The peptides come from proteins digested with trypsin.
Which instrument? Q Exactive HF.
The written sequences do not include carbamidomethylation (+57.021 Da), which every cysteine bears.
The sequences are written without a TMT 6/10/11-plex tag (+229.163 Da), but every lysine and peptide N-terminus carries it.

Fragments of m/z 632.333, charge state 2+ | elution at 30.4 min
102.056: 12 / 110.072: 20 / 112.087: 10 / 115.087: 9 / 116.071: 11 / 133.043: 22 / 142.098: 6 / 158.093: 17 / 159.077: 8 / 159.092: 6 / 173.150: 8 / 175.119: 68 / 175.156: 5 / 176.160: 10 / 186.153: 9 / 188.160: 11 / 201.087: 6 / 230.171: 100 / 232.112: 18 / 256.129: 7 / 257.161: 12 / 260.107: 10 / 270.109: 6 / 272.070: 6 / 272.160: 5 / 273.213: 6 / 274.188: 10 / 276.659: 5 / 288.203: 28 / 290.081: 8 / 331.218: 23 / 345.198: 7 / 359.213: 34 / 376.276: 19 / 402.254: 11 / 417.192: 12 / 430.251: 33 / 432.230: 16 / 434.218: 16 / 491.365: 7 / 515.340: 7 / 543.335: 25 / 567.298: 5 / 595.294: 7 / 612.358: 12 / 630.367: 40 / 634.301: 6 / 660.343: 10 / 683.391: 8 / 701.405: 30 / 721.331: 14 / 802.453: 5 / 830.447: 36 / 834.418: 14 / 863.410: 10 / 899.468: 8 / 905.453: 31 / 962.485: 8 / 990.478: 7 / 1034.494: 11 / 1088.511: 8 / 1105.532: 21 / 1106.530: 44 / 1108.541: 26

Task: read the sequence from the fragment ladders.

Neutral precursor mass: 1262.651 Da, from m/z 632.333 at charge 2+.

Reading from the C-terminal end, the y series starts at water plus a proton (19.018):
y1 175.119: +156.101 = R
y2 274.188: +99.069 = V
y3 434.218: +160.030 = C(+57.02)
y5 634.301: +200.083 = possibly A + E (order not shown)
y6 721.331: +87.030 = S
y7 834.418: +113.087 = L/I
y8 905.453: +71.035 = A
From the end of the y ladder to the whole peptide (MH+): 358.21 = E with the terminal +229.16

The b series goes from the N-terminus, and its starting value is a proton (1.007):
b1 359.213: +358.206 = E with the terminal +229.16
b2 430.251: +71.038 = A
b3 543.335: +113.084 = L/I
b4 630.367: +87.032 = S
b5 701.405: +71.038 = A
b6 830.447: +129.042 = E
b7 990.478: +160.031 = C(+57.02)
Interval from the last b ion to the full peptide (MH+ less H2O): 255.17 = possibly R + V (order not shown)

Matched peptide: EALSAECVR. Calculated mass: 1262.649 Da. Note that the steps do not separate L from I.

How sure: 99%
Peak annotations:
m/z 102.056: immonium E
m/z 112.087: immonium R-NH3
m/z 133.043: immonium C(cam)
m/z 158.093: y1-NH3
m/z 159.077: int. SA
m/z 175.119: y1
m/z 201.087: int. AE
m/z 230.171: intact tag
m/z 232.112: int. CV-CO
m/z 257.161: y2-NH3
m/z 260.107: int. CV
m/z 272.070: int. EC-H2O
m/z 272.160: int. ALS
m/z 274.188: y2
m/z 290.081: int. EC
m/z 331.218: a1
m/z 359.213: b1
m/z 402.254: a2
m/z 417.192: y3-NH3
m/z 430.251: b2
m/z 434.218: y3
m/z 515.340: a3
m/z 543.335: b3
m/z 612.358: b4-H2O
m/z 630.367: b4
m/z 634.301: y5
m/z 683.391: b5-H2O
m/z 701.405: b5
m/z 721.331: y6
m/z 802.453: a6
m/z 830.447: b6
m/z 834.418: y7
m/z 905.453: y8
m/z 962.485: a7
m/z 990.478: b7